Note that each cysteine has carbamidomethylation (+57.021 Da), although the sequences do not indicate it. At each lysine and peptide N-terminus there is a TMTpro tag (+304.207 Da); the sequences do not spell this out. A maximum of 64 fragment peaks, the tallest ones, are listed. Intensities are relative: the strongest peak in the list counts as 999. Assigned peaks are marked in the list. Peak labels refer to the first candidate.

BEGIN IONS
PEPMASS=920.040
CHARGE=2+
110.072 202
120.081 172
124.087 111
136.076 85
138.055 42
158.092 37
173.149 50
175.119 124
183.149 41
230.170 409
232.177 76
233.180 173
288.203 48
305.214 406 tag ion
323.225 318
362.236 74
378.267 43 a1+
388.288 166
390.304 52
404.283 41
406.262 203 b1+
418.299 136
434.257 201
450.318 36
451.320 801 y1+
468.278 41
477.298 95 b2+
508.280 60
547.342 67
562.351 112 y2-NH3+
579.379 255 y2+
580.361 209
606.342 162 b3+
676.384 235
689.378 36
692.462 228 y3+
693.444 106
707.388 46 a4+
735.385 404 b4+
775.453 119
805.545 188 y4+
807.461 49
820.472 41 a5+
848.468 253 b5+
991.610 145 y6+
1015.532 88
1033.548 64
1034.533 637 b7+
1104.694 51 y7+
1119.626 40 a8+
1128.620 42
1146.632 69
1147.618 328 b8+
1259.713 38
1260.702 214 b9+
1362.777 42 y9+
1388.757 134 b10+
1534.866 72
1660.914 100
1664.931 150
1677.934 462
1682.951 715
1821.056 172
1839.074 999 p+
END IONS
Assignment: TAEEIADIIQK
Confidence: very high, 99%
Modified residues: only the fixed ones
Calculated monoisotopic mass: 1838.0646 Da
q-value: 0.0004
Species: Python bivittatus
Measured neutral mass: 1838.065 Da
Stretches of unproven order: A6-D7

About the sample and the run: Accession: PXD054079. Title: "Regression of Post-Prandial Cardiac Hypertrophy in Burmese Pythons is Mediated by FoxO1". The sample was sourced from Python bivittatus. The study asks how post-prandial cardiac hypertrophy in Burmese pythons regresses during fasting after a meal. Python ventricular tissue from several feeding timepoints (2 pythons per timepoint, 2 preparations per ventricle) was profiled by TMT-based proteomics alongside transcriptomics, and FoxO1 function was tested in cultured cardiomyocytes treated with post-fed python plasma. The sample: material: heart ventricle tissue; mixed: pooled feeding timepoints (TMT multiplex). The digestion used trypsin. The instrument in this experiment was Q Exactive HF-X. Processing: isotope clusters collapsed and converted to charge 1; other peaks left as measured.